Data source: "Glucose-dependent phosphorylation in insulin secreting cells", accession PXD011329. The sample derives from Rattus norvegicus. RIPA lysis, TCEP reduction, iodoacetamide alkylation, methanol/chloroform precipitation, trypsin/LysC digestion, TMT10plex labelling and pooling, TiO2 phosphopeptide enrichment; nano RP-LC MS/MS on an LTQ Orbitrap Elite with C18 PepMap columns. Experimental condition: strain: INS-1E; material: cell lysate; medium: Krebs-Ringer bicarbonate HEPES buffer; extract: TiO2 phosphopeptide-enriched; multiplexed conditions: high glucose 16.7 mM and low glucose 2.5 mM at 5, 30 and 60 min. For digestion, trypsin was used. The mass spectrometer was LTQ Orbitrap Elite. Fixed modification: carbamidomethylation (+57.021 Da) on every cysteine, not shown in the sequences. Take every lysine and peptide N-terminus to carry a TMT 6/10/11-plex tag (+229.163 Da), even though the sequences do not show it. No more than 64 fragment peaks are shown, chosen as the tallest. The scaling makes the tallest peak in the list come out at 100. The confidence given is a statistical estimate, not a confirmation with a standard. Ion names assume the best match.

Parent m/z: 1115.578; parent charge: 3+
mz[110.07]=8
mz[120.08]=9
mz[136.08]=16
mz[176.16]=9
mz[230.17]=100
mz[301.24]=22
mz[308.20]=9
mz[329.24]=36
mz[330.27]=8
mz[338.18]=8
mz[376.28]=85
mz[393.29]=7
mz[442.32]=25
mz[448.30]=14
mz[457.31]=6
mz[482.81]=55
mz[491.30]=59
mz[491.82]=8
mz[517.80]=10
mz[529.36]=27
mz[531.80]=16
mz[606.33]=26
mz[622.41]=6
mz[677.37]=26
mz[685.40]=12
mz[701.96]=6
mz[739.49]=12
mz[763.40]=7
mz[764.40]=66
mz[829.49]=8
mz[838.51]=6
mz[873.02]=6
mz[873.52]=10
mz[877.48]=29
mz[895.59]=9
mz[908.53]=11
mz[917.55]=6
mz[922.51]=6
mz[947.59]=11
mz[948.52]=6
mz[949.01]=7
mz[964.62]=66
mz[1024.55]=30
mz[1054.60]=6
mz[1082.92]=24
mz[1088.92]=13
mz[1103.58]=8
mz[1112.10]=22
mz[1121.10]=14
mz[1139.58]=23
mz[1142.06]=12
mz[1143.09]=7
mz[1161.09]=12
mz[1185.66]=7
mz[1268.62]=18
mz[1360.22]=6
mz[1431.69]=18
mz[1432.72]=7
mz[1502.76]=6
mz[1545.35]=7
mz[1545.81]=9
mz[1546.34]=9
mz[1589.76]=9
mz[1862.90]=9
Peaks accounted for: 376.28 y1; 491.30 y2; 606.33 y3; 677.37 y4; 764.40 y5; 877.48 y6; 1024.55 y7; 1139.58 y8; 1268.62 y9; 1431.69 y10; 1589.76 y12; 1142.06 y19++; 329.24 b1; 442.32 b2; 529.36 b3; 739.49 b5; 895.59 b6; 448.30 b6++; 531.80 b7++; 685.40 b10++; 1161.09 b19++; 964.62 b7-H3PO4; 482.81 b7-H3PO4++; 829.49 b14-H3PO4++; 873.02 b15-H3PO4++; 908.53 b16-H3PO4++; 949.01 b16-NH3++; 1112.10 b19-H3PO4++; 301.24 a1; 1082.92 precursor-H3PO4+++; 308.20 internal PPL; 120.08 Imm-F; 136.08 Imm-Y; 230.17 whole tag; 873.52 b15-H3PO4++ isotope
Top hit: VLSPLRS[+79.9663]PPLIGSESAYEDFLSADDK - 99%
Chemical formula: C141[13C]8H237N32[15N]2O50P
Theoretical neutral mass: 3343.6995 Da
Bond coverage: 18 of 25
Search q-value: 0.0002
From protein: Microtubule-associated protein 1B (Map1b, P15205)
Protein's organism: Rattus norvegicus
Order not shown by the fragments: P4-L5, P8-L10, I11-E14, S15-A16